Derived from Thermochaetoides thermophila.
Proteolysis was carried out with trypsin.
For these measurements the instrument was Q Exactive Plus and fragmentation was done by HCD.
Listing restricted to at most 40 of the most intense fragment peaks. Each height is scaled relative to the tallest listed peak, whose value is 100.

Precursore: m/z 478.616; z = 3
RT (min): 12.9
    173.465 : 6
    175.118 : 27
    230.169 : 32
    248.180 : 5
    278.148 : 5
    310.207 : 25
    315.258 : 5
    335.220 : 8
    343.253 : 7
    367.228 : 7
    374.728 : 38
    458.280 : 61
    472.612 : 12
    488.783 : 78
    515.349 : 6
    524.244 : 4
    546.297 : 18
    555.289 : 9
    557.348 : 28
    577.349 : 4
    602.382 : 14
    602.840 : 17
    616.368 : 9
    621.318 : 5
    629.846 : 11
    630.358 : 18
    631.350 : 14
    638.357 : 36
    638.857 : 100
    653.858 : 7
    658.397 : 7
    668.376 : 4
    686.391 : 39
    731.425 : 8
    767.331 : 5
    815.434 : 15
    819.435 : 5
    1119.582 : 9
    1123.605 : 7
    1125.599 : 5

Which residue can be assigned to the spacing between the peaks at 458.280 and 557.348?
Taking the difference yields 99.068, in agreement with valine (V), residue mass 99.068.

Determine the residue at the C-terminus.
Arginine (R)

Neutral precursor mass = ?
It is 1432.826 Da, since (m/z − 1.00728) × 3 gives that value.

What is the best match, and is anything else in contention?
[TMT6plex]-IDVEESK[TMT6plex]R
Reliability: very strong

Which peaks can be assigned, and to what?
488.783 -> y6++, 458.280 -> b2, 686.391 -> b4, 374.728 -> y4++, 230.169 -> whole tag, 557.348 -> b3, 175.118 -> y1, 310.207 -> y3++, 546.297 -> y7++, 815.434 -> b5, 602.382 -> y3-NH3, 472.612 -> p-H2O+++, 731.425 -> y4-NH3, 343.253 -> b1, 658.397 -> a4, 515.349 -> y2-NH3, 315.258 -> a1, 668.376 -> b4-H2O

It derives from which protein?
Rab small monomeric GTPase-like protein (CTHT_0065990, G0SGE1, Chaetomium thermophilum), residues 127 to 134.

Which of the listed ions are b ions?
b1, b2, b3, b4 and b5.

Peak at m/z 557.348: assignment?
Peak at m/z 557.348, assigned b3: the first 3 residues (IDV), charge 1+.